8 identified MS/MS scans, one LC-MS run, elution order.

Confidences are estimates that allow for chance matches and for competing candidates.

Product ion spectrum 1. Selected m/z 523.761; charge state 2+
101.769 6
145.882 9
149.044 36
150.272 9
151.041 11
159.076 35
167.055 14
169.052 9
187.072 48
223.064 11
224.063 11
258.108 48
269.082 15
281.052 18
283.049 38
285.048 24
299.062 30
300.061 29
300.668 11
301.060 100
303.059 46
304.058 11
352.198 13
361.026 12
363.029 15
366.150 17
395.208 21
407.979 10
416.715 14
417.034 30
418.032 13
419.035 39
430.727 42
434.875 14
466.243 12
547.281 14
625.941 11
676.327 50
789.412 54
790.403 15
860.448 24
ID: DAALEDKER, very strong
Modified residues: none | Monoisotopic mass: 1045.5040 Da | Species: Vibrio cholerae | Precursor neutral mass: 1045.507 Da
Fragment ions: 159.076 a2, 187.072 b2, 258.108 b3, 395.208 y6++, 430.727 y7++, 466.243 y8++, 547.281 y4, 676.327 y5, 789.412 y6, 860.448 y7

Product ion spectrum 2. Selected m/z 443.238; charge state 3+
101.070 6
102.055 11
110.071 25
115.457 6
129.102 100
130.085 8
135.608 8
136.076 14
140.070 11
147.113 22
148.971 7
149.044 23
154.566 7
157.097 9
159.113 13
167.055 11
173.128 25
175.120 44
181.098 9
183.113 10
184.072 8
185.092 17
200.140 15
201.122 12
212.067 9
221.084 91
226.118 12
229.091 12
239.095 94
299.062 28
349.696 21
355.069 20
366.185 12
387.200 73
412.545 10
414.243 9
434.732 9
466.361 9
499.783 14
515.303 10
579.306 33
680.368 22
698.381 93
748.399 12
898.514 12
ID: NNTTAKPTLPDR, strong
Modified residues: none | Monoisotopic mass: 1326.6892 Da | Species: Vibrio cholerae | Precursor neutral mass: 1326.692 Da
Fragment ions: 175.120 y1, 212.067 b2-NH3, 229.091 b2, 349.696 y6++, 387.200 y3, 499.783 y9++, 680.368 y6-H2O, 698.381 y6

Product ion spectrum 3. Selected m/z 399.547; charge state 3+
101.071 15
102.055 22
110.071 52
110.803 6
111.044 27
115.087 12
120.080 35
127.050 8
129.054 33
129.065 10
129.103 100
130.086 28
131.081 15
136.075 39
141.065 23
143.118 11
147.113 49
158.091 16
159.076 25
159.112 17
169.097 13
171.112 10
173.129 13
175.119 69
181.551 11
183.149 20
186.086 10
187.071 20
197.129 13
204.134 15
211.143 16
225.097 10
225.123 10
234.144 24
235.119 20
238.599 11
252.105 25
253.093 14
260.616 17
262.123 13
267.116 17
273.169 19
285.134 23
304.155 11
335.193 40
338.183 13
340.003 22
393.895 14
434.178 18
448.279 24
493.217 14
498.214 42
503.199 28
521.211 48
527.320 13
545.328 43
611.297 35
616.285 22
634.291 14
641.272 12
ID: EGQHSLPLTSK, very strong
Modified residues: none | Monoisotopic mass: 1195.6197 Da | Species: Vibrio cholerae | Precursor neutral mass: 1195.619 Da
Fragment ions: 101.071 Q immonium, 102.055 a1, 110.071 H immonium, 129.103 y1-H2O, 130.086 y1-NH3, 147.113 y1, 159.076 a2, 187.071 b2, 234.144 y2, 273.169 y5++, 335.193 y3, 338.183 internal-HSL, 434.178 b4-H2O, 448.279 y4, 521.211 b5-H2O, 527.320 y5-H2O, 545.328 y5, 634.291 b6-H2O

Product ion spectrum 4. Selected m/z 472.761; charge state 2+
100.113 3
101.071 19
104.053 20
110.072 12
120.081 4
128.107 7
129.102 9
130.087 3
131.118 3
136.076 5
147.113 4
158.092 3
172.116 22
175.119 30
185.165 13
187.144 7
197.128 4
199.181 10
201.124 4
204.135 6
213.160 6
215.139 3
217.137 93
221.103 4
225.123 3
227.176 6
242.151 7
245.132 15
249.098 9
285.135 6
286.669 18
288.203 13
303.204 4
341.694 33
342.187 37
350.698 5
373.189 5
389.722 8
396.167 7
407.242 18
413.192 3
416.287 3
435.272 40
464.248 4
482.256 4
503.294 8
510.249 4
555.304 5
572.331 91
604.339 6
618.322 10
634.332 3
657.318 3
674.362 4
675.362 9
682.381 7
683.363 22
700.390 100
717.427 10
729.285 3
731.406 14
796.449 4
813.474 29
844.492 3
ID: MLQHFIR, very strong
Modified residues: none | Monoisotopic mass: 943.5062 Da | Species: Vibrio cholerae | Precursor neutral mass: 943.507 Da
Fragment ions: 101.071 Q immonium, 104.053 M immonium, 110.072 H immonium, 120.081 F immonium, 158.092 y1-NH3, 175.119 y1, 217.137 a2, 242.151 internal-LQ, 245.132 b2, 285.135 internal-HF, 286.669 y4++, 288.203 y2, 342.187 y5-NH3++, 350.698 y5++, 373.189 b3, 407.242 y6++, 413.192 internal-QHF, 435.272 y3, 464.248 prec-NH3++, 482.256 a4, 510.249 b4, 555.304 y4-NH3, 572.331 y4, 657.318 b5, 683.363 y5-NH3, 700.390 y5, 796.449 y6-NH3, 813.474 y6

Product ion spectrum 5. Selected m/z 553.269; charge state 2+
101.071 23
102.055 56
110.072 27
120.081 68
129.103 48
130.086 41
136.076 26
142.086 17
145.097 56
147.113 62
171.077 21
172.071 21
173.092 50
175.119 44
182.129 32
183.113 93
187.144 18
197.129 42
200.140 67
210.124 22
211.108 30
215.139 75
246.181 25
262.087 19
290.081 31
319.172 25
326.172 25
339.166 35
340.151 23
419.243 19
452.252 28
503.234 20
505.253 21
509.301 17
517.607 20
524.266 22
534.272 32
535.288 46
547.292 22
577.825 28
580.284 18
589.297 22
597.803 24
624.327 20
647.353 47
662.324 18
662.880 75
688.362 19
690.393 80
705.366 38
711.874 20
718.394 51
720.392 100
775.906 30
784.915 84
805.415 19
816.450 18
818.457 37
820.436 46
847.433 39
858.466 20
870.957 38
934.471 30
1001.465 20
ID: NGSEALDLMR, strong
Modified residues: none | Monoisotopic mass: 1104.5234 Da | Species: Vibrio cholerae | Precursor neutral mass: 1104.523 Da
Fragment ions: 102.055 E immonium, 172.071 b2, 175.119 y1, 419.243 y3, 534.272 y4, 647.353 y5, 718.394 y6, 847.433 y7, 934.471 y8

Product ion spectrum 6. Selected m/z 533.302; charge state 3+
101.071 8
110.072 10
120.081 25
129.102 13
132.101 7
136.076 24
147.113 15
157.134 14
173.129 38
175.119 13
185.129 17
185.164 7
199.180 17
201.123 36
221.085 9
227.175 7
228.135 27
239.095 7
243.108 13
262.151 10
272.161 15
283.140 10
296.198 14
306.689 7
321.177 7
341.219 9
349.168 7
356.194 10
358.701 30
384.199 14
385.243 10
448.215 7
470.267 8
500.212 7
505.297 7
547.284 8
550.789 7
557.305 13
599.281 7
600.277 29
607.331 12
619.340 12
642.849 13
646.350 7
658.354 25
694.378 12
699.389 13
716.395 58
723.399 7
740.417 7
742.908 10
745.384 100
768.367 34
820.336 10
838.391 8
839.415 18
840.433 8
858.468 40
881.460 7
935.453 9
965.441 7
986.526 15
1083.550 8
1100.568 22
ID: LSLALNQLSTSSHVK, very strong
Modified residues: none | Monoisotopic mass: 1596.8835 Da | Species: Vibrio cholerae | Precursor neutral mass: 1596.884 Da
Fragment ions: 101.071 Q immonium, 110.072 H immonium, 129.102 y1-H2O, 147.113 y1, 157.134 internal-LA-CO, 173.129 a2, 185.129 internal-LA, 201.123 b2, 228.135 internal-LN, 243.108 internal-NQ, 272.161 internal-SLA, 296.198 b3-H2O, 356.194 internal-LNQ, 385.243 b4, 470.267 y4, 550.789 y10++, 557.305 y5, 607.331 y11++, 642.849 y12++, 658.354 y6, 699.389 y13++, 723.399 b7-NH3, 742.908 y14++, 745.384 y7, 858.468 y8, 986.526 y9, 1083.550 y10-NH3, 1100.568 y10
Another precursor seems to contribute: EHLGYPALPNAISSK, charge 3, m/z 532.95; its peaks: 321.177 y3, 505.297 y5, 600.277 b5, 619.340 y6, 716.395 y7, 768.367 b7

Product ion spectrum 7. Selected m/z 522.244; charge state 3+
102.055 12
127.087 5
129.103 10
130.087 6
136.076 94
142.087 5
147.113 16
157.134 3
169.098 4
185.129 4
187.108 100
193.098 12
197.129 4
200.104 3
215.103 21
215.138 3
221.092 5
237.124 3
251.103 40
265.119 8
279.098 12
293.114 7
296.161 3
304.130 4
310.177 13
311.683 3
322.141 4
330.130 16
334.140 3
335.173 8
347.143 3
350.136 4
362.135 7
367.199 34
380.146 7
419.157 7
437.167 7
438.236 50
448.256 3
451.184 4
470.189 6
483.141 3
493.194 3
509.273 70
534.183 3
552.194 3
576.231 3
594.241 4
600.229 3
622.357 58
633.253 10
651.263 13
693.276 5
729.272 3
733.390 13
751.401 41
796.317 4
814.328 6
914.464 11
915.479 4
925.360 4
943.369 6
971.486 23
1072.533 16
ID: DVDYTGYELAAGYK, very strong
Modified residues: none | Monoisotopic mass: 1563.7093 Da | Species: Vibrio cholerae | Precursor neutral mass: 1563.710 Da
Fragment ions: 102.055 E immonium, 129.103 y1-H2O, 130.087 y1-NH3, 136.076 Y immonium, 147.113 y1, 157.134 internal-LA-CO, 185.129 internal-LA, 187.108 a2, 193.098 internal-GY-CO, 200.104 internal-AAG, 215.103 b2, 221.092 internal-GY, 237.124 internal-YT-CO, 251.103 internal-DY-CO, 265.119 internal-YT, 279.098 internal-DY, 293.114 internal-YE, 304.130 internal-YTG-H2O, 310.177 y2, 311.683 y6++, 322.141 internal-YTG, 330.130 b3, 350.136 internal-GYE, 362.135 internal-DYT-H2O, 367.199 y3, 380.146 internal-DYT, 437.167 internal-DYTG, 438.236 y4, 451.184 internal-TGYE, 493.194 b4, 509.273 y5, 576.231 b5-H2O, 594.241 b5, 622.357 y6, 633.253 b6-H2O, 651.263 b6, 733.390 y7-H2O, 751.401 y7, 796.317 b7-H2O, 814.328 b7, 914.464 y8, 925.360 b8-H2O, 943.369 b8, 971.486 y9, 1072.533 y10

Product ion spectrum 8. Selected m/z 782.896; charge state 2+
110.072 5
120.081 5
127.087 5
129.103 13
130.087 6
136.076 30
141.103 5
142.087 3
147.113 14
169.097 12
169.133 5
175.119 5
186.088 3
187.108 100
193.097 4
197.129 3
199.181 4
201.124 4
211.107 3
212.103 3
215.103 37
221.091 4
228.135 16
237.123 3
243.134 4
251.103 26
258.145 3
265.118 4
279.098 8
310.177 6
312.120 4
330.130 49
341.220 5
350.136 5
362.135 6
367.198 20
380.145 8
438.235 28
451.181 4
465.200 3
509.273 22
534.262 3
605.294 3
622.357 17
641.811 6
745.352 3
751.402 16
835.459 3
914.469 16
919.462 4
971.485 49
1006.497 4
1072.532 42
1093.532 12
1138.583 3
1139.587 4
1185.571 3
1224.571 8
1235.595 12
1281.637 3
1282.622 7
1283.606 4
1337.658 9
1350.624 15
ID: VQLMSSGTIMNEVR, strong
Modified residues: none | Monoisotopic mass: 1563.7749 Da | Species: Vibrio cholerae | Precursor neutral mass: 1563.777 Da
Fragment ions: 175.119 y1, 211.107 b2-NH3, 228.135 b2, 341.220 b3, 919.462 y8, 1006.497 y9, 1093.532 y10, 1224.571 y11, 1337.658 y12
Another precursor seems to contribute: DVDYTGYELAAGYK, charge 2, m/z 782.86; its peaks: 147.113 y1, 215.103 b2, 310.177 y2, 330.130 b3, 367.198 y3, 438.235 y4, 509.273 y5, 622.357 y6, 751.402 y7, 914.469 y8, 971.485 y9, 1072.532 y10, 1235.595 y11, 1350.624 y12

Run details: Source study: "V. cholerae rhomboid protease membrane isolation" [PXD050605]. The biological material was derived from Vibrio cholerae O1 biovar El Tor str. N16961. Cells lysed by French Press, membranes pelleted by ultracentrifugation, SDS-PAGE gel cut into 10 bands, in-gel trypsin digestion, nanoLC-MS/MS on Orbitrap Fusion Lumos, data-dependent acquisition. Experimental condition: strain: N16961; material: membrane fraction; fraction: gel band 10. Cleavage enzyme: trypsin. Acquired on Orbitrap Fusion Lumos.